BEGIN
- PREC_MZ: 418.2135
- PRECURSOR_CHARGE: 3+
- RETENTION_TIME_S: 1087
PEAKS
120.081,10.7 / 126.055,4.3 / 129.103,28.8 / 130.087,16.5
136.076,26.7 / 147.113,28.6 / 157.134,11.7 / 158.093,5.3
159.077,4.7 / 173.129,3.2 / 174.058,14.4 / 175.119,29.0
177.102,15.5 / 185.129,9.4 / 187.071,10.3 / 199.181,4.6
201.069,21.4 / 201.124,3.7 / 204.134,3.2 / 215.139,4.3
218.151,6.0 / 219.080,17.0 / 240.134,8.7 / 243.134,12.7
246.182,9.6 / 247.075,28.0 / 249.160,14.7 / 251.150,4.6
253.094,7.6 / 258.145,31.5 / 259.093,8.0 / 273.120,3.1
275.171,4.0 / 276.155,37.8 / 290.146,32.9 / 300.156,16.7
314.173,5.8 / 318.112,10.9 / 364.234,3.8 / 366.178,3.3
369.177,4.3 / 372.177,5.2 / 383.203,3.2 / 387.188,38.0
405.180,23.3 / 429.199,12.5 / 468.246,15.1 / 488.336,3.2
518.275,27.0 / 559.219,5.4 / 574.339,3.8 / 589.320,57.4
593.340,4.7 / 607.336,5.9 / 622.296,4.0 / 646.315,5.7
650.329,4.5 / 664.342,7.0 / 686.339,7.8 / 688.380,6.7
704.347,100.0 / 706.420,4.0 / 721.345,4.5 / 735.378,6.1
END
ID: LLHDQGAIDDR
Match probability: 99%
Mods: none | Chemical formula: C52H85N17O19 | Calculated monoisotopic mass: 1251.6208 Da | Share of listed intensity explained: 14% | Bonds covered: 7 of 10 | Stretches of unproven order: L1-H3, I8-D9
Interpreted peaks:
m/z 158.093: y1-NH3
m/z 175.119: y1
m/z 199.181: a2
m/z 240.134: b4 2+
m/z 273.120: y2-NH3
m/z 290.146: y2
m/z 300.156: int AID
m/z 364.234: b3
m/z 366.178: int LHD
m/z 646.315: y6
m/z 664.342: b6
m/z 735.378: b7

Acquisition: Organism: Moorella thermoacetica ATCC 39073. Experimental condition: strain: ATCC 39073. Proteins were digested with trypsin. Acquired on Orbitrap Fusion Lumos with HCD.